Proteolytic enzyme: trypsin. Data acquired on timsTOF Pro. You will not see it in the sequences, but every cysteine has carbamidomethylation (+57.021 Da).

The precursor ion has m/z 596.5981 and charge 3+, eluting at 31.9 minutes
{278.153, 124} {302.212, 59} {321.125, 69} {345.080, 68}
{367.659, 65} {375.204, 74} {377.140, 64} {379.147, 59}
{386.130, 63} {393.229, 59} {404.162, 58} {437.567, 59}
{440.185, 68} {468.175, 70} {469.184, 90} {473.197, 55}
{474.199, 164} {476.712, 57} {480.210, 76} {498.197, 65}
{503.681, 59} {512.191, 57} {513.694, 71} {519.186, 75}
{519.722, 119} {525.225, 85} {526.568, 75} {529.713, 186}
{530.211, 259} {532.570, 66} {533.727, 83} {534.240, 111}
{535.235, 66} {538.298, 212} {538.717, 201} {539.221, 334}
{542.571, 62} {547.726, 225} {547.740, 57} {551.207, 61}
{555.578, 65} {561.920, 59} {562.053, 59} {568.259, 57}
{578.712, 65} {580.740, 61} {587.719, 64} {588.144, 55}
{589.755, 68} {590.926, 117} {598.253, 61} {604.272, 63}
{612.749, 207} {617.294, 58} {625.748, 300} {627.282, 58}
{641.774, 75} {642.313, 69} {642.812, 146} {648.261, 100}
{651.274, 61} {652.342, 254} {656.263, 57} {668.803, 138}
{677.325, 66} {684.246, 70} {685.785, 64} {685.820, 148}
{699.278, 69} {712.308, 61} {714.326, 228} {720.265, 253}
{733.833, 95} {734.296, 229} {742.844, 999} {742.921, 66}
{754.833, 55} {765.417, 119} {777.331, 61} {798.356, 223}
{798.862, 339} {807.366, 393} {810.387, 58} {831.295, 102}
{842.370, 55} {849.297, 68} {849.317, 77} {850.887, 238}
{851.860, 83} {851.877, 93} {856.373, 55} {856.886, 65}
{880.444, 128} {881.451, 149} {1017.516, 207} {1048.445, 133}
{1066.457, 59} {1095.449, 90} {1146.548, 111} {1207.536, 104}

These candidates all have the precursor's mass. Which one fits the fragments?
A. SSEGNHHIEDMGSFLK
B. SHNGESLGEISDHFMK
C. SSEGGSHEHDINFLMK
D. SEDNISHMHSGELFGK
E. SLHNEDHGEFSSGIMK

The answer is C. Matched b and y ion counts: 3 for A, 2 for B, 15 for C, 2 for D and 6 for E.

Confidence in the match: confident
Matched peaks: 278.153 -> y2 +MK, 538.298 -> y4 +FL, 652.342 -> y5 +N, 765.417 -> y6 +I, 880.444 -> y7 +D, 1017.516 -> y8 +H, 1146.548 -> y9 +E, 642.313 -> y10²⁺ +H, 685.820 -> y11²⁺ +S, 714.326 -> y12²⁺ +G, 742.844 -> y13²⁺ +G, 807.366 -> y14²⁺ +E, 850.887 -> y15²⁺ +S, 512.191 -> b10²⁺, 625.748 -> b12²⁺ +IN, 699.278 -> b13²⁺ +F, 677.325 -> y11-NH3²⁺, 733.833 -> y13-H2O²⁺, 798.356 -> y14-H2O²⁺, 798.862 -> y14-NH3²⁺, 842.370 -> y15-NH3²⁺, 377.140 -> b8-H2O²⁺, 590.926 -> p-NH3³⁺, 404.162 -> int. HEH, 519.186 -> int. HEHD